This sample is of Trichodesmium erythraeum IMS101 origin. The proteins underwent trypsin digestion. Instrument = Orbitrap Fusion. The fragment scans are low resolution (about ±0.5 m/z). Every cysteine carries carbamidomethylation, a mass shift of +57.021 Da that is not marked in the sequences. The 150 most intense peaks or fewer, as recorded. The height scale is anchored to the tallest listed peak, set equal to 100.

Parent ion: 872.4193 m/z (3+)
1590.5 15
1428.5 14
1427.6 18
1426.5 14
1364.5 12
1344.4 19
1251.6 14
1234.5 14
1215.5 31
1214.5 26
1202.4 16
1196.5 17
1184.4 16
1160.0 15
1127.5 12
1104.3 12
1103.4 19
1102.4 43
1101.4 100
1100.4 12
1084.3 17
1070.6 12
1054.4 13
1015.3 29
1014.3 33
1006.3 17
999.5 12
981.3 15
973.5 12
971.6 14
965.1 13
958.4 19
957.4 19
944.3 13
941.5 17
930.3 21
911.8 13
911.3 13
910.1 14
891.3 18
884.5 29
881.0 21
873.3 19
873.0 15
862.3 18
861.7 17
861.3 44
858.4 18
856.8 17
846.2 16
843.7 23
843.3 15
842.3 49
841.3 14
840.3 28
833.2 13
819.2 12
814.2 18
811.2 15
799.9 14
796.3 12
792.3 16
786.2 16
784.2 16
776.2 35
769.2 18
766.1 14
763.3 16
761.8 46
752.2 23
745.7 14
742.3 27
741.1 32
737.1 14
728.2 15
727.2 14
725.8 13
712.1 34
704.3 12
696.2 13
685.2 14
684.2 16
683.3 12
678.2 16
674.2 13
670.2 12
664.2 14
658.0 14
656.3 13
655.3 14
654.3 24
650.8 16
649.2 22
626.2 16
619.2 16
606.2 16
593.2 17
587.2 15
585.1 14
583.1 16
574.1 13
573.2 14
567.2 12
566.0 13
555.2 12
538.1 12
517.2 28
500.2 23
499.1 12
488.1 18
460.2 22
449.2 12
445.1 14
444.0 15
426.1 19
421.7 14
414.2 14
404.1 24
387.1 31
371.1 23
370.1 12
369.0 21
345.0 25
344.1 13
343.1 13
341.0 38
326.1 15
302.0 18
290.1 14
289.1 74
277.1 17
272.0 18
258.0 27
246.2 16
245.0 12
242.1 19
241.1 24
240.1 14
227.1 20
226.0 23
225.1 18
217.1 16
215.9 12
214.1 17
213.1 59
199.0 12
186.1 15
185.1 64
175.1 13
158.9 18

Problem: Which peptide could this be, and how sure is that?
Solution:
1. IVLQEEQWVM[+15.9949]ELSGDTSHLDNR | almost certain

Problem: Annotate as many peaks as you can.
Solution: 1101.4 y10, 289.1 y2, 185.1 a2, 213.1 b2, 842.3 y7, 1102.4 y10 M+1, 1014.3 y9, 741.1 y6, 387.1 y3-NH3, 517.2 y4, 840.3 b7, 1214.5 y11, 404.1 y3, 654.3 y5, 957.4 y8, 158.9 immonium W, 272.0 y2-NH3, 583.1 b5, 981.3 b17²⁺, 326.1 b3, 843.3 y7 M+1, 745.7 y13²⁺, 841.3 b7 M+1, 1251.6 y21²⁺, 175.1 y1

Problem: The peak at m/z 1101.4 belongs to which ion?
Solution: The peak at m/z 1101.4 comes from y10, that is, the last 10 residues (SGDTSHLDNR), charge 1+.

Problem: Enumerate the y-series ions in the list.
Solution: y1, y2, y3, y4, y5, y6, y7, y8, y9, y10, y11, y13 and y21.

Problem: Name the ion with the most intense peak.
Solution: The m/z 1101.4 peak is y10, meaning the last 10 residues (SGDTSHLDNR), charge 1+.

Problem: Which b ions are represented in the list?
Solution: b2, b3, b5, b7 and b17.